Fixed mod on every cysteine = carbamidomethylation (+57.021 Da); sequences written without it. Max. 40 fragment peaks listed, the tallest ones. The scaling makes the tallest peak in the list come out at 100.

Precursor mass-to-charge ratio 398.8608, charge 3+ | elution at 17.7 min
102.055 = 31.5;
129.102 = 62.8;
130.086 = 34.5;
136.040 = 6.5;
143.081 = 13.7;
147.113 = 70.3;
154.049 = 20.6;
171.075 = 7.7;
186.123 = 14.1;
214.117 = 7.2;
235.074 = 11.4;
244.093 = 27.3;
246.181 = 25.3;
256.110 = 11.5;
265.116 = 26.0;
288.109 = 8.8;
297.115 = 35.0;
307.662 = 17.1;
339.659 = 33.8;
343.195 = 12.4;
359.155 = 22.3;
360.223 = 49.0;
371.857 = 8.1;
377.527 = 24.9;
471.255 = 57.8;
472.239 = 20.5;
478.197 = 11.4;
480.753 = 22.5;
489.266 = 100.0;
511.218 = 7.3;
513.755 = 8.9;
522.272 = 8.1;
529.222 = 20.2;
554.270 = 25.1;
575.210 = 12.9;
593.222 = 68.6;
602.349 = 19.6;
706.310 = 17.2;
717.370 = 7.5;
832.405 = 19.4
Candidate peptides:
1. SM(+15.99)KDDLENVK, confident
Molecular formula: C48H83N13O20S
Calculated monoisotopic mass: 1193.5598 Da
Matched intensity: 85%
Bond coverage: 9 of 9
Source protein: Integrin beta-1 (ITGB1, P05556)
Organism: Homo sapiens
Neutral mass: 1193.561 Da
Assignments: E immonium (102.055); y1-H2O (129.102); y1-NH3 (130.086); y1 (147.113); b2-CH4SO (171.075); internal NV-CO (186.123); internal NV (214.117); b2 (235.074); internal EN (244.093); y2 (246.181); b5-H2O^2+ (288.109); b5^2+ (297.115); y3-NH3 (343.195); internal KDD (359.155); y3 (360.223); precursor-CH4SO^3+ (377.527); y4-H2O (471.255); y4-NH3 (472.239); b4 (478.197); y8^2+ (480.753); y4 (489.266); y9-CH4SO^2+ (522.272); b5-CH4SO (529.222); y9^2+ (554.270); b5-H2O (575.210); b5 (593.222); y5 (602.349); b6 (706.310); y6 (717.370); y7 (832.405)

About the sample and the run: The sample material stems from Homo sapiens. Fragmentation was carried out by HCD.